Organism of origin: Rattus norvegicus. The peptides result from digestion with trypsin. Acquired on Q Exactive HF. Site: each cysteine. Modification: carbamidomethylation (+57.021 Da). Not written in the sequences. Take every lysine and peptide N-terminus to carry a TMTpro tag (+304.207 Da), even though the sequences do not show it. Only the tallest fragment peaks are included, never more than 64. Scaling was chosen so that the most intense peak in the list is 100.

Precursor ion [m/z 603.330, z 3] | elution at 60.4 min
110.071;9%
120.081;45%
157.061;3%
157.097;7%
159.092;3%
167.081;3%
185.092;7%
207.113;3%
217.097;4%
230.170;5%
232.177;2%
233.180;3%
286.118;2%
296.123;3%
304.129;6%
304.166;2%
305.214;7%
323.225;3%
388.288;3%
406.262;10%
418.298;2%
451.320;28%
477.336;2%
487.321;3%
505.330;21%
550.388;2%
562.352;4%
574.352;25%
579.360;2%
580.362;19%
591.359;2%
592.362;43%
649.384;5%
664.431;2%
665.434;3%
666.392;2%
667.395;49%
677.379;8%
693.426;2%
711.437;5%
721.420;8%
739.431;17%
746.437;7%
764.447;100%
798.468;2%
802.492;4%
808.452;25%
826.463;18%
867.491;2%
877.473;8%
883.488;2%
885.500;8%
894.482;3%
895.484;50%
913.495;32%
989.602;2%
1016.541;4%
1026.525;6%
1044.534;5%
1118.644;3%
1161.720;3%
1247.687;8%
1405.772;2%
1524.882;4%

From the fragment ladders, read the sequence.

A neutral mass of 1806.968 Da follows from the precursor at m/z 603.330 with charge 3+.

y-ion series, C-terminus onward, starting at 19.018 (water plus a proton):
y1 451.320: +432.302 = K(+304.21)
y2 580.362: +129.042 = E
y3 667.395: +87.033 = S
y4 764.447: +97.052 = P
y5 895.484: +131.037 = M
How far from the last y ion to MH+? 912.49 = a stretch that the mass alone does not identify

From a start of one proton (1.007), the b ions read from the N-terminal end:
b1 406.262: +405.255 = T with the terminal +304.21
b2 505.330: +99.068 = V
b3 592.362: +87.032 = S
b4 739.431: +147.069 = F
b5 826.463: +87.032 = S
b6 913.495: +87.032 = S
b7 1044.534: +131.039 = M

So the match is TVSFSSMPSEK, and its mass works out to 1806.968 Da.

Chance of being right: 99%
Peak labels:
F immonium	120.081
int(PS-CO)	157.097
int(PS-H2O)	167.081
int(PS)	185.092
whole tag	305.214
b1	406.262
y1	451.320
a2	477.336
b2-H2O	487.321
b2	505.330
y2-H2O	562.352
b3-H2O	574.352
y2	580.362
b3	592.362
y3-H2O	649.384
y3	667.395
a4	711.437
b4-H2O	721.420
b4	739.431
y4-H2O	746.437
y4	764.447
a5	798.468
b5-H2O	808.452
b5	826.463
y5-H2O	877.473
a6	885.500
y5	895.484
b6	913.495
a7	1016.541
b7-H2O	1026.525
b7	1044.534